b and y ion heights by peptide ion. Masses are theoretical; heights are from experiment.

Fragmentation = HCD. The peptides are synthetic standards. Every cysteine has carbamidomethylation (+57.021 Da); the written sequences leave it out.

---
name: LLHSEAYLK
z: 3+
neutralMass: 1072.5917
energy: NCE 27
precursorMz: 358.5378
ions:
  147.113: 39  # y1
  182.621: 2  # b3^2
  212.134: 4  # y3^2
  260.197: 28  # y2
  290.658: 4  # b5^2
  312.174: 4  # y5^2
  326.177: 1  # b6^2
  364.234: 11  # b3
  423.260: 19  # y3
  424.219: 100  # y7^2
  451.266: 3  # b4
  480.761: 92  # y8^2
  494.297: 24  # y4
  580.309: 8  # b5
  623.340: 10  # y5
  651.346: 14  # b6
  710.372: 81  # y6
  814.409: 10  # b7
  847.431: 6  # y7

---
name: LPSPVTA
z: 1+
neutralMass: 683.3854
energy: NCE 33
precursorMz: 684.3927
ions:
  191.103: 27  # y2
  211.144: 30  # b2
  290.171: 6  # y3
  298.176: 56  # b3
  387.224: 100  # y4
  395.229: 10  # b4
  474.256: 16  # y5
  494.297: 24  # b5
  571.309: 33  # y6
  595.345: 11  # b6

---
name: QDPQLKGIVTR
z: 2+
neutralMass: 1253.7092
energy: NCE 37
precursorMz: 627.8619
ions:
  175.119: 51  # y1
  244.093: 15  # b2
  276.167: 11  # y2
  337.221: 4  # y6^2
  341.146: 18  # b3
  375.235: 13  # y3
  457.793: 4  # y8^2
  488.319: 10  # y4
  506.319: 100  # y9^2
  545.341: 98  # y5
  563.833: 5  # y10^2
  673.436: 90  # y6
  786.520: 93  # y7
  914.578: 27  # y8
  1011.631: 73  # y9

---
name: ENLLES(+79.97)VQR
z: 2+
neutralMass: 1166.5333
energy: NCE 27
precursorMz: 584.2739
ions:
  175.119: 25  # y1
  244.093: 90  # b2
  303.178: 32  # y2
  357.177: 56  # b3
  402.246: 13  # y3
  406.189: 17  # y6^2
  462.731: 16  # y7^2
  470.261: 8  # b4
  519.753: 2  # y8^2
  569.244: 58  # y4
  599.304: 4  # b5
  698.287: 71  # y5
  811.371: 100  # y6
  924.455: 39  # y7

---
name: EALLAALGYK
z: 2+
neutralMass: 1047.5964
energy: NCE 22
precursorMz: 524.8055
ions:
  147.113: 4  # y1
  201.087: 24  # b2
  310.176: 3  # y2
  314.171: 19  # b3
  367.198: 18  # y3
  368.224: 13  # y7^2
  424.766: 18  # y8^2
  427.255: 5  # b4
  480.282: 37  # y4
  498.292: 2  # b5
  551.319: 62  # y5
  569.329: 1  # b6
  622.356: 100  # y6
  735.440: 37  # y7
  848.524: 15  # y8
  919.561: 1  # y9

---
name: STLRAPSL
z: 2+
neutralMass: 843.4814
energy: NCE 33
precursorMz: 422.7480
ions:
  132.102: 27  # y1
  189.087: 17  # b2
  219.134: 6  # y2
  229.640: 3  # b4^2
  265.158: 4  # b5^2
  313.685: 3  # b6^2
  316.187: 13  # y3
  387.224: 4  # y4
  458.272: 26  # b4
  529.309: 37  # b5
  543.325: 36  # y5
  626.362: 7  # b6
  656.409: 100  # y6
  713.394: 33  # b7
  757.457: 11  # y7

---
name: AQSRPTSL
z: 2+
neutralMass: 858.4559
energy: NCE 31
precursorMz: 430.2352
ions:
  132.102: 14  # y1
  200.103: 18  # b2
  219.134: 10  # y2
  417.234: 7  # y4
  443.236: 5  # b4
  573.336: 8  # y5
  641.337: 8  # b6
  660.367: 100  # y6
  728.369: 8  # b7
  788.426: 9  # y7

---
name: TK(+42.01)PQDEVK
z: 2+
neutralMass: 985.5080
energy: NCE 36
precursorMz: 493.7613
ions:
  147.113: 15  # y1
  246.181: 10  # y2
  272.160: 29  # b2
  358.185: 8  # y6^2
  375.224: 7  # y3
  443.237: 3  # y7^2
  490.251: 18  # y4
  618.309: 8  # y5
  715.362: 100  # y6

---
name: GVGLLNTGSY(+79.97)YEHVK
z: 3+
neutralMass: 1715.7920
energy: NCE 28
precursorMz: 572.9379
ions:
  147.113: 36  # y1
  157.097: 64  # b2
  214.119: 34  # b3
  383.240: 14  # y3
  512.283: 13  # y4
  531.718: 10  # y8^2
  582.242: 49  # y9^2
  639.264: 51  # y10^2
  675.346: 15  # y5
  695.806: 55  # y11^2
  780.858: 70  # y13^2
  1005.408: 28  # y7
  1062.429: 100  # y8
  1163.477: 61  # y9
  1277.520: 37  # y10